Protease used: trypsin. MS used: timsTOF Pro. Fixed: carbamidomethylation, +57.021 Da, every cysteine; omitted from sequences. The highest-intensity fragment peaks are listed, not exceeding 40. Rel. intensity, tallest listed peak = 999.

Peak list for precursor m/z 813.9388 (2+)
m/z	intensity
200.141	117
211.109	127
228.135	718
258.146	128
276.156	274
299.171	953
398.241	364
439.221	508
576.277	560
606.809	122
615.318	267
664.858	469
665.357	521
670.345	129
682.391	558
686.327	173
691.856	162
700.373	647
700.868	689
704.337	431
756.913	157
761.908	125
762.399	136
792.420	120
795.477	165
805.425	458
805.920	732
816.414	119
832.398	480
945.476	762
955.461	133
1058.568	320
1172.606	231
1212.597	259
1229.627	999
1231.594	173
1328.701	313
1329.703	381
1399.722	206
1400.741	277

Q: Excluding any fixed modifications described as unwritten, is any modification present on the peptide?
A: No, none.

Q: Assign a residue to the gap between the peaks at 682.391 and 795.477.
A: Between the peaks lies a gap of 113.086, matching leucine or isoleucine (L/I), for which the residue mass is 113.084.

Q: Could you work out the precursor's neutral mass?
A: It is 1625.863 Da, since (m/z − 1.00728) × 2 gives that value.

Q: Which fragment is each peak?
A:
276.156	y2 +EK
439.221	y3 +Y
576.277	y4 +H
704.337	y5 +Q
832.398	y6 +Q
945.476	y7 +L
1058.568	y8 +L
1172.606	y9 +N
1229.627	y10 +G
615.318	y10^2
1328.701	y11 +V
664.858	y11^2
1399.722	y12 +A
700.373	y12^2
756.913	y13^2 +L
228.135	b2 +NL
299.171	b3 +A
398.241	b4 +V
682.391	b7 +GNL
795.477	b8 +L
258.146	y2-H2O
686.327	y5-H2O
1212.597	y10-NH3
606.809	y10-NH3^2
691.856	y12-NH3^2
211.109	b2-NH3
665.357	b7-NH3
200.141	a2
805.425	precursor-NH3^2
805.920	precursor-NH3^2 iso1
1329.703	y11 iso1

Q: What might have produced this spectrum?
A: NLAVGNLLQQHYEK [0.99]

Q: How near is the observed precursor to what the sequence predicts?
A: A theoretical m/z of 813.9336 puts the error at +6.4 ppm.